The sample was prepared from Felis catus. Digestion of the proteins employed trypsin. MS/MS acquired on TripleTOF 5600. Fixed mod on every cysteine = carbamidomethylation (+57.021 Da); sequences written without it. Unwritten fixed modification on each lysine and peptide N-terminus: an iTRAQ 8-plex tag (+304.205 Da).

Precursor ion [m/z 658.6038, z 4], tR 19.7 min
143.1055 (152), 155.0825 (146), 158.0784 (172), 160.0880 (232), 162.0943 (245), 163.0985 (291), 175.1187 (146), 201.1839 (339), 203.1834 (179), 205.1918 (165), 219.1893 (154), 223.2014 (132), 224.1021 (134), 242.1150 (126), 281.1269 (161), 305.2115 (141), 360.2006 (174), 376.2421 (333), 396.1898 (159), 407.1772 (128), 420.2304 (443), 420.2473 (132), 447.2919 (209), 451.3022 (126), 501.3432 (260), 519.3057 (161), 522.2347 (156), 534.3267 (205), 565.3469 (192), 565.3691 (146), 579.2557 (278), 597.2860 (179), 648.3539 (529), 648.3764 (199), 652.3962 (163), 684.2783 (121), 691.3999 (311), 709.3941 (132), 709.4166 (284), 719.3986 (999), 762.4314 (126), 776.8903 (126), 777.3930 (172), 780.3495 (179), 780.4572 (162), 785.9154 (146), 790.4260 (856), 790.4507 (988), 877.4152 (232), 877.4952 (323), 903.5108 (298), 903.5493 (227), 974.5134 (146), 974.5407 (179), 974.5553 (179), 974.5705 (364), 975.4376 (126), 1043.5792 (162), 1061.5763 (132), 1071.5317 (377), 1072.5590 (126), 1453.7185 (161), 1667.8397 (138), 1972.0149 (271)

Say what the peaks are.
y(3) = 565.3691 | y(4) = 652.3962 | y(5) = 709.4166 | y(6) = 780.4572 | y(7) = 877.4952 | y(16) 2+ = 785.9154 | b(2) = 447.2919 | b(3) = 534.3267 | b(5) = 648.3539 | b(6) = 719.3986 | b(7) = 790.4260 | b(8) = 903.5108 | b(9) = 974.5553 | b(10) = 1061.5763 | y(5)-H2O = 691.3999 | y(6)-H2O = 762.4314 | y(16)-H2O 2+ = 776.8903 | y(16)-NH3 2+ = 777.3930 | b(10)-H2O = 1043.5792 | int. SPG-H2O = 224.1021 | int. SPG = 242.1150 | int. PGPGS = 396.1898 | tag ion = 305.2115

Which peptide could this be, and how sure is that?
AASGGAALASPGPGSGSGPPAGSGGK, confident

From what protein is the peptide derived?
Ras interacting protein 1 (RASIP1, A0ABI8API5), residues 290 to 315.

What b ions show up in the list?
b2, b3, b5, b6, b7, b8, b9 and b10.

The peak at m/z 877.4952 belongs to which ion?
The ion observed at m/z 877.4952 is y(7). It represents the last 7 residues (PAGSGGK), charge 1+.

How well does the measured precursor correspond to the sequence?
The error is -0.5 ppm, given a calculated m/z of 658.6041.